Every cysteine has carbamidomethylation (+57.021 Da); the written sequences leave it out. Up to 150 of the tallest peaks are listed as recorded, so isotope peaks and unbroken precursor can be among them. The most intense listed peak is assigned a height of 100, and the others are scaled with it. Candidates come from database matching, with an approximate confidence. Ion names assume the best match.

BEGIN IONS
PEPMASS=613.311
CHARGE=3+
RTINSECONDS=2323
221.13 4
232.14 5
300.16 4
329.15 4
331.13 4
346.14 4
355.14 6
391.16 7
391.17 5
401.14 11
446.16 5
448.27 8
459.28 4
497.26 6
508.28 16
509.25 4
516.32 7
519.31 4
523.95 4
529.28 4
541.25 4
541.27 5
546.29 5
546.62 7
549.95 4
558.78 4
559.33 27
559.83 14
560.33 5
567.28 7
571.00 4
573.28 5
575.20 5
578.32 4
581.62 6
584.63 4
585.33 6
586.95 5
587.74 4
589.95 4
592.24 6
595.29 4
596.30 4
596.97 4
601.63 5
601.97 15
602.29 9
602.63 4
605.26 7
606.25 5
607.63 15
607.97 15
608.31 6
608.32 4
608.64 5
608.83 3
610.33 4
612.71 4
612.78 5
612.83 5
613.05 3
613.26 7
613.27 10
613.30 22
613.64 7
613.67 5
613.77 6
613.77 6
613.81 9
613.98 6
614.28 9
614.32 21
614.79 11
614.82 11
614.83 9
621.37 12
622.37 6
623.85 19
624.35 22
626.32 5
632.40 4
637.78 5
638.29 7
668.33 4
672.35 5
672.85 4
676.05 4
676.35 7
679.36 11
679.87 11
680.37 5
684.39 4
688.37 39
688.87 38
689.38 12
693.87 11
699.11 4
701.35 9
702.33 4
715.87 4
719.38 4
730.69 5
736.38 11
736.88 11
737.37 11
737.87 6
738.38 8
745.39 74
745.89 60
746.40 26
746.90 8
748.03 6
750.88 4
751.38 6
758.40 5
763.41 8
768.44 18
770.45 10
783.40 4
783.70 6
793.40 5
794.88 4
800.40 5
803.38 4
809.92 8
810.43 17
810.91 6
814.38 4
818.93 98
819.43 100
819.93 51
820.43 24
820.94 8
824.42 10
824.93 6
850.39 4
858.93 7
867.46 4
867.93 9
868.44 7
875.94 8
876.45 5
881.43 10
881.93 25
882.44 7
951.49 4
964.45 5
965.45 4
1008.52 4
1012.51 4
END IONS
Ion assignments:
| m/z | ion |
|---|---|
| 448.27 | y4 |
| 519.31 | y5 |
| 632.40 | y6 |
| 459.28 | y8++ |
| 559.33 | y10++ |
| 623.85 | y11++ |
| 688.37 | y12++ |
| 745.39 | y13++ |
| 497.26 | y13+++ |
| 818.93 | y14++ |
| 546.29 | y14+++ |
| 875.94 | y15++ |
| 592.24 | b5 |
| 679.36 | y12-H2O++ |
| 736.38 | y13-H2O++ |
| 809.92 | y14-H2O++ |
| 810.43 | y14-NH3++ |
| 446.16 | b4-NH3 |
| 575.20 | b5-NH3 |
| 607.63 | precursor-NH3+++ |
| 391.16 | int FNE |
| 546.62 | y14+++ iso1 |
| 559.83 | y10++ iso1 |
| 560.33 | y10++ iso2 |
| 607.97 | precursor-NH3+++ iso1 |
| 608.31 | precursor-NH3+++ iso2 |
| 608.64 | precursor-NH3+++ iso3 |
| 624.35 | y11++ iso1 |
| 688.87 | y12++ iso1 |
| 689.38 | y12++ iso2 |
| 736.88 | y13-H2O++ iso1 |
| 745.89 | y13++ iso1 |
| 746.40 | y13++ iso2 |
| 746.90 | y13++ iso3 |
| 819.43 | y14++ iso1 |
| 819.93 | y14++ iso2 |
| 820.43 | y14++ iso3 |
| 876.45 | y15++ iso1 |
Ranking:
1. SNFNEESLRELATSIK (confidence 0.99)
Molecular formula: C78H128N22O29
Calculated monoisotopic mass: 1836.9218 Da
Bonds covered: 10 of 15
Stretches of unproven order: S7-L8, R9-E10, T13-K16

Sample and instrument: The sample material stems from Flavobacterium sp. F52. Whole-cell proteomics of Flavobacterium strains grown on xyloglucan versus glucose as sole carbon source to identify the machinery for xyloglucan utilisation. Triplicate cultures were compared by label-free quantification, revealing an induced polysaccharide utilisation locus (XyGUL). Conditions of this sample: material: whole cells; medium: minimal A medium with glucose. Enzymatic digestion was performed using trypsin. The peptides were measured on Orbitrap Fusion.